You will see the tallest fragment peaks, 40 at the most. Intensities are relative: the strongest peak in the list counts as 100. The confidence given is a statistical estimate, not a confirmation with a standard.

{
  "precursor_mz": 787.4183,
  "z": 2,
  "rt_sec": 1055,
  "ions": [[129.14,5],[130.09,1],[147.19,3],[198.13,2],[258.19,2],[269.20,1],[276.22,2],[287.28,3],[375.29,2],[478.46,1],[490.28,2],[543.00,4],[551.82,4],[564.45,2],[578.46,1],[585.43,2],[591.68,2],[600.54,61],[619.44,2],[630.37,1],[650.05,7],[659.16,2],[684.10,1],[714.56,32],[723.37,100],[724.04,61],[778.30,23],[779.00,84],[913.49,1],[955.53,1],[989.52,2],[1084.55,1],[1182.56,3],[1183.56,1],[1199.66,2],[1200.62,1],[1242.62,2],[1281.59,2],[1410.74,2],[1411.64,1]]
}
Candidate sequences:
- GTGVGGRLTREDVEK	50%
- GTGVGGRITREDVEK	50%
Measured neutral mass: 1572.822 Da
Fragment matches (top candidate): b12^2+ 600.54, b14^2+ 714.56, precursor-18^2+ 778.30, b13^2+ 650.05, y1-18 129.14, b11^2+ 543.00, y1 147.19, a4 287.28, b12-17 1182.56, y11-17 1242.62, y9-18^2+ 564.45, y3 375.29, b7 585.43, y8 989.52, y2 276.22, b14-17 1410.74, y5 619.44, b12 1199.66, b3-18 198.13, y4 490.28, b14-17 13C 1411.64, b12-17 13C 1183.56, b12 13C 1200.62

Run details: The digestion used trypsin. The instrument was Orbitrap Fusion, and the fragmentation method was HCD. MS2 resolution: low (0.5 m/z tolerance).